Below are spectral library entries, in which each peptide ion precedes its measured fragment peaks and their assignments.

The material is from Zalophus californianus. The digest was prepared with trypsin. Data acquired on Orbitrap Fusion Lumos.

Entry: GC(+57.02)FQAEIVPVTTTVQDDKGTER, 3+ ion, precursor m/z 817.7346
169.134	23	internal-VP-CO
171.113	12	?
175.119	17	y(1)+
185.165	13	?
197.128	29	internal-VP
201.033	18	?
201.088	21	internal-AE
214.119	13	?
215.140	34	internal-EI-CO
218.060	49	b(2)+
243.135	17	internal-EI
270.183	15	?
272.173	22	?
274.120	22	?
276.136	27	internal-FQ
278.115	20	?
298.177	13	internal-PVT
314.172	31	internal-AEI
328.224	25	?
365.130	11	b(3)+
462.235	13	y(4)+
590.329	36	y(5)+
604.345	18	?
675.832	30	y(12)++
705.356	23	y(6)+
770.372	14	?
773.894	85	y(14)++
820.385	15	y(7)+
823.425	15	y(15)++
823.933	18	y(15)++ isotope
883.458	12	?
948.448	36	y(8)+
1047.512	26	y(9)+
1082.552	16	?
1148.564	32	y(10)+
1153.595	12	?
1249.614	31	y(11)+
1267.638	19	?
1350.662	44	y(12)+
1546.784	100	y(14)+
Confidence: 0.99